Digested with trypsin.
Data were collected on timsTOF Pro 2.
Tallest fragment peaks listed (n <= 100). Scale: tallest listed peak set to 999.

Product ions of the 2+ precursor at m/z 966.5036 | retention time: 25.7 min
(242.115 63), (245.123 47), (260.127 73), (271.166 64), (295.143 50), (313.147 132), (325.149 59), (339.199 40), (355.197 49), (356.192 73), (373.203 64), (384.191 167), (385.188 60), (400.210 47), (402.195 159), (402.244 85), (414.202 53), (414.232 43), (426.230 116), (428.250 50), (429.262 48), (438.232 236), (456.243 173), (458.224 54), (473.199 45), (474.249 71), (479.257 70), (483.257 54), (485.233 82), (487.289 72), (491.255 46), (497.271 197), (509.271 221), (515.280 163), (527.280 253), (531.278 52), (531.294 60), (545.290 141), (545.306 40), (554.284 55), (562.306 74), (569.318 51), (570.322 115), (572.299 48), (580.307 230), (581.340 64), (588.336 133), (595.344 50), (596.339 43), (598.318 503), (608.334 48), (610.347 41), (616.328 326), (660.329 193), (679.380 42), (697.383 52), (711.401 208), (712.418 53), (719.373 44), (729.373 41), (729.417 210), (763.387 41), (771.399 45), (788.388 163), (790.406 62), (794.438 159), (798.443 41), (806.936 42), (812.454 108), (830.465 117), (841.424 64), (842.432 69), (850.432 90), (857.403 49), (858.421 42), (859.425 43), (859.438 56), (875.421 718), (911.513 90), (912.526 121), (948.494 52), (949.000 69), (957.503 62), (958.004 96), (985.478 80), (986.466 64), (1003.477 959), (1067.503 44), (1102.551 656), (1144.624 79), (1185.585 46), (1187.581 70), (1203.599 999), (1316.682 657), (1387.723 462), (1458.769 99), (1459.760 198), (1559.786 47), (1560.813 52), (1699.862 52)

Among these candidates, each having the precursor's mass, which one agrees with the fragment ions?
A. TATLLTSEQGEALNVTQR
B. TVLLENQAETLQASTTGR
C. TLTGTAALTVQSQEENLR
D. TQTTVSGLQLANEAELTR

The peptide is TLTGTAALTVQSQEENLR (C).

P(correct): 0.99
Fragment ions:
355.197	b4-18
373.203	b4
402.244	y3
456.243	b5-18
473.199	QSQE internal
474.249	b5
527.280	b6-18
531.294	y4
545.290	b6
588.336	a7
598.318	b7-18
616.328	b7
660.329	y5
711.401	b8-18
729.417	b8
771.399	y14-18(2+)
788.388	y6
812.454	b9-18
830.465	b9
850.432	y16-18(2+)
857.403	y7-18
859.438	y16(2+)
875.421	y7
911.513	b10-18
957.503	prec-18(2+)
958.004	prec-17(2+)
985.478	y8-18
986.466	y8-17
1003.477	y8
1102.551	y9
1144.624	b12
1185.585	y10-18
1203.599	y10
1316.682	y11
1387.723	y12
1458.769	y13
1559.786	y14
1699.862	y16-18